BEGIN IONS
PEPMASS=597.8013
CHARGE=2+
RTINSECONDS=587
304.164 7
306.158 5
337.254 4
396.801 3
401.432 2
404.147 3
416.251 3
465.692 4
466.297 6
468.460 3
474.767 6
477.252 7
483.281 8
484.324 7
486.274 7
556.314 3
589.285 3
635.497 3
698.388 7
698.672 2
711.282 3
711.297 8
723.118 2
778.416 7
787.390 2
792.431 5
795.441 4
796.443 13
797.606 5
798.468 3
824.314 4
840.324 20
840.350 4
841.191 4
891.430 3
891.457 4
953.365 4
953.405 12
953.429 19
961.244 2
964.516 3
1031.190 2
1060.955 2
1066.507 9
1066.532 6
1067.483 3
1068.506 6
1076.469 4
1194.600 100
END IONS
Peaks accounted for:
304.164: y2
337.254: b3-H2O
466.297: b4-H2O
484.324: b4
589.285: parent-NH3²⁺
711.297: y5
840.350: y6
891.457: b7
953.429: y7
1066.507: y8
Sequence: KLIEYEDER [99%]
Modifications: none; Calculated mass: 1193.5928 Da; Backbone bonds with an ion: 5 of 8; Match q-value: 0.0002; Organism: Caulobacter vibrioides; Order taken from the database: Y5-D7, E8-R9

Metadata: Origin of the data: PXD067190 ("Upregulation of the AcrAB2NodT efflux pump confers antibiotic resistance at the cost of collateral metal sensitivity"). The biological source of the sample is Caulobacter vibrioides. Conditions of this sample: material: whole cells (total protein fraction). Cleaved with trypsin. The instrument used was timsTOF Pro.